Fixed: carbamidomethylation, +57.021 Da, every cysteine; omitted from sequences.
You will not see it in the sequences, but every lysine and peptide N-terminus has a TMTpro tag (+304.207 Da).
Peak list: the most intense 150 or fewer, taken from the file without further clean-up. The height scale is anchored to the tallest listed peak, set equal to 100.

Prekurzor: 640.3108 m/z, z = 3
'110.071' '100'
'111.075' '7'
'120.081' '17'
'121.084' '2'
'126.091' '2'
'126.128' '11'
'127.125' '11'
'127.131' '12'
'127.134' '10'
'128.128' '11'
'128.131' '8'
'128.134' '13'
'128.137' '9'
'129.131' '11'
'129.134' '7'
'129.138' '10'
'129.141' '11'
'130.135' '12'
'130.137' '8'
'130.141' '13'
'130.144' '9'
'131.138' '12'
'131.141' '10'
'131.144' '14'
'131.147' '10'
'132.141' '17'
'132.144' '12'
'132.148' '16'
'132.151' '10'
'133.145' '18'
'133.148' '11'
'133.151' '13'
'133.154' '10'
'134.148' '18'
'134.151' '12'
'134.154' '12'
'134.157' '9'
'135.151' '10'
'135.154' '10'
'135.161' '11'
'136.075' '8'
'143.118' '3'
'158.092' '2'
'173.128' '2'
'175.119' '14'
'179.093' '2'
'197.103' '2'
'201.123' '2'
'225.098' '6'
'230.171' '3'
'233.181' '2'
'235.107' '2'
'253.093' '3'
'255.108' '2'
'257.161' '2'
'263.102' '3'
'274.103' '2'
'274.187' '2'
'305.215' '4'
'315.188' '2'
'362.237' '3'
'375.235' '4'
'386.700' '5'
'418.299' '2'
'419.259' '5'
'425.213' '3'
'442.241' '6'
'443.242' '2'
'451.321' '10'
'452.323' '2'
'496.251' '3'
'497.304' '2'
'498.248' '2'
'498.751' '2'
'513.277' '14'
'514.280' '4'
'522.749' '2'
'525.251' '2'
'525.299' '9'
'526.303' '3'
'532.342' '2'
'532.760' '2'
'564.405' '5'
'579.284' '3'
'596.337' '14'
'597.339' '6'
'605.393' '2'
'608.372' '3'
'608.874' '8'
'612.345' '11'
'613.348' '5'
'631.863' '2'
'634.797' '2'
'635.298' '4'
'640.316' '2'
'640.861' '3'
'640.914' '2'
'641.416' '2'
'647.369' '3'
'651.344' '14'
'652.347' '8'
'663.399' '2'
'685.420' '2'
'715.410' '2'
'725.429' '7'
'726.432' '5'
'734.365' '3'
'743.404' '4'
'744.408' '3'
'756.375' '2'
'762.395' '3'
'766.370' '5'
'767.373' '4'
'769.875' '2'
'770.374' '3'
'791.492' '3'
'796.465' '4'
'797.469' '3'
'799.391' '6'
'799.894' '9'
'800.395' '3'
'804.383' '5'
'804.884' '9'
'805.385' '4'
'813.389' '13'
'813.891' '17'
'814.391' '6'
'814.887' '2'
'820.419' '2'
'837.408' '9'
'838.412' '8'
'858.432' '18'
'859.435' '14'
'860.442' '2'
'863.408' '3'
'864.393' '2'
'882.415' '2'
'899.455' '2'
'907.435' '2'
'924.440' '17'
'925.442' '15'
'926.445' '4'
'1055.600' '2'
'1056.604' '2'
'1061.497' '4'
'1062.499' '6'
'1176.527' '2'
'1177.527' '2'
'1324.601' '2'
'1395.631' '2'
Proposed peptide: GYAFN(+0.98)HSADFETVR, probability 99%
Mods: deamidation on N5 | Calculated monoisotopic mass: 1917.9182 Da | Error: -4.0 ppm | Matched intensity: 74% | Backbone bonds with an ion: 12 of 13 | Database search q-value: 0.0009 | Protein's organism: Homo sapiens | Observed mass: 1917.911 Da | Order not fixed by the main ion series: F10-E11
Peaks accounted for: H immonium (110.071), b5 (858.432), reporter (133.145), reporter (134.148), F immonium (120.081), y8 (924.440), reporter (132.141), reporter (132.148), y8 isotope (925.442), y5 (651.344), b5 isotope (859.435), y1 (175.119), b3 (596.337), reporter (131.144), reporter (130.141), reporter (133.151), reporter (128.134), reporter (127.131), reporter (132.144), reporter (131.138), reporter (130.135), reporter (134.151), reporter (134.154), reporter (126.128), reporter (135.161), reporter (129.131), reporter (129.141), reporter (127.125), reporter (133.148), reporter (128.128), reporter (135.151), reporter (132.151), reporter (131.147), reporter (133.154), reporter (129.138), reporter (131.141), reporter (127.134), reporter (135.154), reporter (130.144), b2 (525.299), y7 (837.408), reporter (134.157), reporter (128.137), reporter (130.137), reporter (128.131), y5 isotope (652.347), Y immonium (136.075), y7 isotope (838.412), reporter (129.134), H immonium isotope (111.075), b3 isotope (597.339), int(HS) (225.098), y6 (766.370), y3 (375.235), y9 (1061.497), y6 isotope (767.373), intact tag (305.215), b4 (743.404), y8 2nd isotope (926.445), int(N(+0.98)H) (253.093), b1 (362.237), b2 isotope (526.303), b4 isotope (744.408), int(FN(+0.98)) (263.102), a4 (715.410), b6++ (498.248), y10 isotope (1177.527), F immonium isotope (121.084), b6++ isotope (498.751), y1-NH3 (158.092), a2 (497.304), b9++ (634.797), b5 2nd isotope (860.442), b13-NH3++ (864.393), y10 (1176.527), int(HS-CO) (197.103), p+++ (640.316), y2 (274.187), int(SAD) (274.103), int(TV) (201.123), int(TV-CO) (173.128), b7-H2O++ (532.760), int(YA) (235.107), y2-NH3 (257.161)

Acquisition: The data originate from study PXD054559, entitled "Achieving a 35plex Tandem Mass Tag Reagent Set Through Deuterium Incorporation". The specimen is from Homo sapiens. Conditions of this sample: material: cells. Digest: trypsin. The technique used to fragment the peptides was HCD.